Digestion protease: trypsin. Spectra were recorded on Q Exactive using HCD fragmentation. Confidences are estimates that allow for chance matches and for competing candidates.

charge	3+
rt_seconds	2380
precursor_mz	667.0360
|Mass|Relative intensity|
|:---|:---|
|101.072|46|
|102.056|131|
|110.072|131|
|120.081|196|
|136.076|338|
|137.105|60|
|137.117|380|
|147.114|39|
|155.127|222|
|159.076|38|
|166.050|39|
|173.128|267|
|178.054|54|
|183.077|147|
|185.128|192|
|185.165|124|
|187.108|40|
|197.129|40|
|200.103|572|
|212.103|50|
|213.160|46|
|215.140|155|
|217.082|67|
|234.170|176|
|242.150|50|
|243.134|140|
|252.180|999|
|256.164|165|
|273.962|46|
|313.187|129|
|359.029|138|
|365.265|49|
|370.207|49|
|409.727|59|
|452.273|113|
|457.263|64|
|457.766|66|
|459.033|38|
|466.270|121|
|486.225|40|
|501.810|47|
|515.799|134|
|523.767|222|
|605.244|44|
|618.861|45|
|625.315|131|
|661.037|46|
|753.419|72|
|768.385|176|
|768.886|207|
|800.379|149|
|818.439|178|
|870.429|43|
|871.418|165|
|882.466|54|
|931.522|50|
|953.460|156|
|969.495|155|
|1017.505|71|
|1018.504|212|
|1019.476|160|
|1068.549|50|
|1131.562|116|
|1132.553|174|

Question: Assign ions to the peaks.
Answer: 155.13 = y1+ +K[Label:13C(6)15N(2)]; 252.18 = y2+ +P; 365.27 = y3+ +L; 753.42 = y7+; 882.47 = y8+ +E; 969.50 = y9+ +S; 1068.55 = y10+ +V; 243.13 = b2+ +IE; 625.32 = b5+ +TR[Label:13C(6)15N(4)]D; 818.44 = b7+ +GK[Label:13C(6)15N(2)]; 409.73 = b7++; 931.52 = b8+ +L; 466.27 = b8++; 515.80 = b9++ +V; 768.39 = b14++; 137.12 = y1-H2O+; 234.17 = y2-H2O+; 457.26 = b8-H2O++; 215.14 = a2+; 661.04 = parent-H2O+++; 102.06 = imm. E; 457.77 = b8-H2O++ iso1; 768.89 = b14++ iso1

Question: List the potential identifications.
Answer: IETR[Label:13C(6)15N(4)]DGK[Label:13C(6)15N(2)]LVSESSDVLPK[Label:13C(6)15N(2)]
Confidence: 0.99
Other candidates: nothing close

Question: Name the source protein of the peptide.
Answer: Keratin, type II cytoskeletal 8 (KRT8, P05787, Homo sapiens), residues 466 to 483.

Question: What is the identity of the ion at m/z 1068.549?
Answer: The annotation at m/z 1068.549 is y10+, which stands for the last 10 residues (VSESSDVLPK), charge 1+.

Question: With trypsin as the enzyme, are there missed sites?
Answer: Zero.

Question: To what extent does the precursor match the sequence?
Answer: The error is +0.9 ppm, given a calculated m/z of 667.0354.